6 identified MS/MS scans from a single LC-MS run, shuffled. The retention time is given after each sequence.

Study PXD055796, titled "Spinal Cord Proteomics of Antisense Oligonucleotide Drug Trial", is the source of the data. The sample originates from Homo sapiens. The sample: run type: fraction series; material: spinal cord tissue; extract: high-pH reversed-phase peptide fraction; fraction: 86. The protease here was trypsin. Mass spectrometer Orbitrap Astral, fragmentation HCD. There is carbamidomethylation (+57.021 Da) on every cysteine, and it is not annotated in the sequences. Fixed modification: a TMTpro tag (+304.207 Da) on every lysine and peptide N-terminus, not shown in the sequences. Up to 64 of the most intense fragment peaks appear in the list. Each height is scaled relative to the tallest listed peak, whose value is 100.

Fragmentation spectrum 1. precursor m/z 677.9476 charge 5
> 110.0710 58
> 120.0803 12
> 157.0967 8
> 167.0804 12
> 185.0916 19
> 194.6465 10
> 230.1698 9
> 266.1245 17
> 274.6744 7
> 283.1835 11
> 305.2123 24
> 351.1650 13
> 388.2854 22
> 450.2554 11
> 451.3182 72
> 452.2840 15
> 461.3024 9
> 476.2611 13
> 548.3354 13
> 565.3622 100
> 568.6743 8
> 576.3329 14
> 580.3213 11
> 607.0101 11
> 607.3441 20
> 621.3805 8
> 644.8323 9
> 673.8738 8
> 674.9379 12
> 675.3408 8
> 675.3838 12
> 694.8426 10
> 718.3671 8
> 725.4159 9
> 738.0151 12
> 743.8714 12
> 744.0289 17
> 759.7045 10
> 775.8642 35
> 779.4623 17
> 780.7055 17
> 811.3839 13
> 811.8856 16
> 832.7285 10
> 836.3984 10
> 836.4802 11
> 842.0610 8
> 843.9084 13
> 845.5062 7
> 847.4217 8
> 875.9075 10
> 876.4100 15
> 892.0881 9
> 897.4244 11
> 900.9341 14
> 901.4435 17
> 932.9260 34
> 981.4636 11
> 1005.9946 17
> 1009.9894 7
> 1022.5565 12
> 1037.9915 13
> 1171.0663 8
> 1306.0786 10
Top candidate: FIVDGWHEM[+15.9949]DAENPLHQPSPSLNK
Match confidence: very strong, 99%
What each peak is: 565.3622 b2 | 451.3182 y1 | 110.0710 Imm-H | 775.8642 b10^2 | 932.9260 b13^2 | 305.2123 cleaved tag | 185.0916 int. PS | 266.1245 int. HQ | 779.4623 b4 | 780.7055 b17^3 | 811.8856 b11^2 M+1 | 876.4100 b12^2 M+1 | 452.2840 b1 | 1037.9915 b15^2 | 548.3354 y2-NH3 | 476.2611 int. PLHQ | 811.3839 b11^2 | 120.0803 Imm-F | 738.0151 b16^3 | 167.0804 int. PS-H2O | 1022.5565 b6 | 836.4802 b5 | 981.4636 b14^2 | 580.3213 b7^2 | 283.1835 y2^2 | 875.9075 b12^2 | 644.8323 b8^2 | 842.0610 b19^3 | 157.0967 int. PS-CO | 274.6744 y2-NH3^2 | 845.5062 y5-NH3
Retention time: 9.4 min

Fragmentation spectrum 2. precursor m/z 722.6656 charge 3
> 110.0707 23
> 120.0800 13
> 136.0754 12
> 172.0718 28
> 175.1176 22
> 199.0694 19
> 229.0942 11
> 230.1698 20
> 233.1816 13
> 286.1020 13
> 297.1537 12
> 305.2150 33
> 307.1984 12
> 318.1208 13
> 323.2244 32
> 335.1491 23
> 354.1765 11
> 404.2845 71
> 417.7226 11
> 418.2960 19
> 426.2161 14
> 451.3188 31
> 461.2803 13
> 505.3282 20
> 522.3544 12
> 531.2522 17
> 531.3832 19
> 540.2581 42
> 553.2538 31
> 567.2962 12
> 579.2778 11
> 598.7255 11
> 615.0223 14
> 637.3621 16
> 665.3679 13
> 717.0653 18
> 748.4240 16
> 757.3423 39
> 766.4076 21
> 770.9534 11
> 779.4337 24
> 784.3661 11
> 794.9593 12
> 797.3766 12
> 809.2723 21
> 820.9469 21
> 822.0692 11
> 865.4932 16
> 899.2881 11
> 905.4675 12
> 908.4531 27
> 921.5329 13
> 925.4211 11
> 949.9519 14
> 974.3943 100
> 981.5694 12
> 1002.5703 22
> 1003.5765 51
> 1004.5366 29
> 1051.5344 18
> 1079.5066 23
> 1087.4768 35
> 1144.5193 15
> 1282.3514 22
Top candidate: VTCEGGNGLGCGFAFCR
Match confidence: very strong, 99%
What each peak is: 974.3943 y8 | 404.2845 b1 | 757.3423 y6 | 1087.4768 y9 | 305.2150 cleaved tag | 553.2538 y4 | 908.4531 b6 | 1079.5066 b8 | 335.1491 y2 | 175.1176 y1 | 505.3282 b2 | 637.3621 a3 | 318.1208 y2-NH3 | 665.3679 b3 | 120.0800 Imm-F | 229.0942 int. GGN
Retention time: 7.6 min

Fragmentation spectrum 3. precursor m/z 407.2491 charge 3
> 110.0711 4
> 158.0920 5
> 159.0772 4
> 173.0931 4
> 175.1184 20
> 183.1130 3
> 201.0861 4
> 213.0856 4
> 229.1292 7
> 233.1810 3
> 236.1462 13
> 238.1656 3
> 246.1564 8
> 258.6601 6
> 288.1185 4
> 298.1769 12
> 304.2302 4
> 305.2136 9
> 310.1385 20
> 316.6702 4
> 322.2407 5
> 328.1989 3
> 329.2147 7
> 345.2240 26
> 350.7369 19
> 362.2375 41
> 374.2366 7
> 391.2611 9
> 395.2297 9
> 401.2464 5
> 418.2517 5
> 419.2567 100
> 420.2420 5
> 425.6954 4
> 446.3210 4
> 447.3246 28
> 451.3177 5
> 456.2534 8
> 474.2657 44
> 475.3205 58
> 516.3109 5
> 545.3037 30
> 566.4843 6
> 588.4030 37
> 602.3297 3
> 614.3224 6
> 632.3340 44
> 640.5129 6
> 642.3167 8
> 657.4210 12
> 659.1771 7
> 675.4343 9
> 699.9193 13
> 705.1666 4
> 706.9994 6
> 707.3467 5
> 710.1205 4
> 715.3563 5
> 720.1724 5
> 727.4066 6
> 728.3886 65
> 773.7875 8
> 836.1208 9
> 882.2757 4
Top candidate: GLLSAEVAR
Match confidence: very strong, 99%
What each peak is: 728.3886 y7-NH3 | 475.3205 b2 | 632.3340 y6 | 474.2657 y4 | 362.2375 b1 | 588.4030 b3 | 545.3037 y5 | 447.3246 a2 | 345.2240 y3 | 175.1184 y1 | 657.4210 b4-H2O | 305.2136 cleaved tag | 675.4343 b4 | 246.1564 y2 | 456.2534 y4-H2O | 229.1292 y2-NH3 | 727.4066 y7-H2O | 614.3224 y6-H2O | 158.0920 y1-NH3 | 401.2464 precursor-H2O^3 | 173.0931 int. AE-CO | 288.1185 int. SAE | 316.6702 y6^2 | 159.0772 int. SA | 201.0861 int. AE | 328.1989 y3-NH3
Retention time: 5.0 min

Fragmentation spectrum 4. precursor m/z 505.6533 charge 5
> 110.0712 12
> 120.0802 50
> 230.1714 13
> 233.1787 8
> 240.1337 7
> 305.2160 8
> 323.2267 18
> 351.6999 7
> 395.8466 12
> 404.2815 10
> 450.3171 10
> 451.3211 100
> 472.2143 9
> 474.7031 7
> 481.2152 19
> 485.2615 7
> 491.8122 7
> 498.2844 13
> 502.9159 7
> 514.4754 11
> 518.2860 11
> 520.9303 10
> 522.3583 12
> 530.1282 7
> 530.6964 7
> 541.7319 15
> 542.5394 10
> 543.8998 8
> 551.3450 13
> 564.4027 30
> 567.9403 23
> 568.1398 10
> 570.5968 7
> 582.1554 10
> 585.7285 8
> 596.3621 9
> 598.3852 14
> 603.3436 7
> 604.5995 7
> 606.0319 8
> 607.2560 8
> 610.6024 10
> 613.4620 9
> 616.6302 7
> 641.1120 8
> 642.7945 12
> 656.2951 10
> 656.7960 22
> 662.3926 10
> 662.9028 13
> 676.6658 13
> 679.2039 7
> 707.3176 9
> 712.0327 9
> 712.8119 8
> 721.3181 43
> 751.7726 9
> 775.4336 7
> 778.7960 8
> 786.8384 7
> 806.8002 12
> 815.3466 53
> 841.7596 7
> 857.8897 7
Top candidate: QDHAHCCVEMGLSMIK
Match confidence: very strong, 99%
What each peak is: 451.3211 y1 | 815.3466 b11^2 | 721.3181 b9^2 | 564.4027 y2 | 656.7960 b8^2 | 481.2152 b9^3 | 110.0712 Imm-H | 610.6024 b13^3 | 543.8998 b11^3 | 305.2160 cleaved tag | 712.8119 b9-NH3^2 | 607.2560 b7^2 | 786.8384 b10^2
Retention time: 6.1 min

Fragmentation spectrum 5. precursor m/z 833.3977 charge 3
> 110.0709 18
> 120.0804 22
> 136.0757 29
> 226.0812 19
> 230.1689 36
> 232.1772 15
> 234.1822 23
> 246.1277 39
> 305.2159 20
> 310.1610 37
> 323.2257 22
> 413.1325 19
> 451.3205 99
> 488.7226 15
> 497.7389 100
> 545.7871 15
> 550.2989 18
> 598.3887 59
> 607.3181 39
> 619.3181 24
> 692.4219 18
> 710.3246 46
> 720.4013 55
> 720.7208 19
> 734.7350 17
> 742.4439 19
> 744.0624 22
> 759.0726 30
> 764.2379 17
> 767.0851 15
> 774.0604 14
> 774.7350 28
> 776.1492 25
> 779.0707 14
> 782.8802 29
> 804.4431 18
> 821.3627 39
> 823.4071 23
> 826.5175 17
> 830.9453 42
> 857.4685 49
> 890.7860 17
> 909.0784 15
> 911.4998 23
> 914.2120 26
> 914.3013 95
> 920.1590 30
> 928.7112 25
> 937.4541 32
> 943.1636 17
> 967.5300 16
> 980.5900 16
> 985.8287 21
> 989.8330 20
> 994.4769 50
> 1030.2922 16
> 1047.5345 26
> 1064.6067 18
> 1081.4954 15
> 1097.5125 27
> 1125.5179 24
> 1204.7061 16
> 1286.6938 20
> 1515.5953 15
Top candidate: NMCLNGMCINEDGSFK
Match confidence: very strong, 99%
What each peak is: 451.3205 y1 | 598.3887 y2 | 994.4769 b6 | 857.4685 y5 | 710.3246 b3 | 607.3181 y8^2 | 937.4541 b5 | 1125.5179 b7 | 823.4071 b4 | 120.0804 Imm-F | 305.2159 cleaved tag | 742.4439 y4 | 550.2989 b2
Retention time: 8.7 min

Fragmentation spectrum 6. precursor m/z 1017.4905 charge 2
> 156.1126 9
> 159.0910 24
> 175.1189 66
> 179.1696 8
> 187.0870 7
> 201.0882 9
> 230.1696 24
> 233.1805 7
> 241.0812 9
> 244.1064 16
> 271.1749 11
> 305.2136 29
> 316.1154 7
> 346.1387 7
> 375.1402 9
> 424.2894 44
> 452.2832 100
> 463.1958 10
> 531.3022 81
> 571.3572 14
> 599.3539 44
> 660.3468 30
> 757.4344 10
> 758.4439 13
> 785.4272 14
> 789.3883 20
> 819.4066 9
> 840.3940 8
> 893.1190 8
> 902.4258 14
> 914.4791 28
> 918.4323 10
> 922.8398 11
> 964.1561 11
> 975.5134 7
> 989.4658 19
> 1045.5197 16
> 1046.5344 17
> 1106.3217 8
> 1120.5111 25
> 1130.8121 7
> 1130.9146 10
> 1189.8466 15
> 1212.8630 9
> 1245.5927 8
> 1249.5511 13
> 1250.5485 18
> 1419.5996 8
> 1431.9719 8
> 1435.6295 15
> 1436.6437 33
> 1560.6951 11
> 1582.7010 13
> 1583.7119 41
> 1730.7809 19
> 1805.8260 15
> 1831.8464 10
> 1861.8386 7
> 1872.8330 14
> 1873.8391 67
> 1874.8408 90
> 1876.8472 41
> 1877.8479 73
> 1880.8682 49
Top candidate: FFWEMAEEEGWIR
Match confidence: very strong, 99%
What each peak is: 452.2832 b1 | 531.3022 y4 | 175.1189 y1 | 599.3539 b2 | 424.2894 a1 | 660.3468 y5 | 305.2136 cleaved tag | 914.4791 b4 | 1120.5111 y9 | 159.0910 Imm-W | 789.3883 y6 | 989.4658 y8 | 1250.5485 y10 M+1 | 244.1064 int. GW | 1045.5197 b5 | 1435.6295 y11 | 571.3572 a2 | 785.4272 b3 | 1249.5511 y10 | 1582.7010 y12 | 271.1749 y2-NH3 | 1560.6951 b10 | 463.1958 int. FWE | 918.4323 y7 | 757.4344 a3 | 201.0882 int. AE | 1245.5927 b7 | 316.1154 int. EEG
Retention time: 15.4 min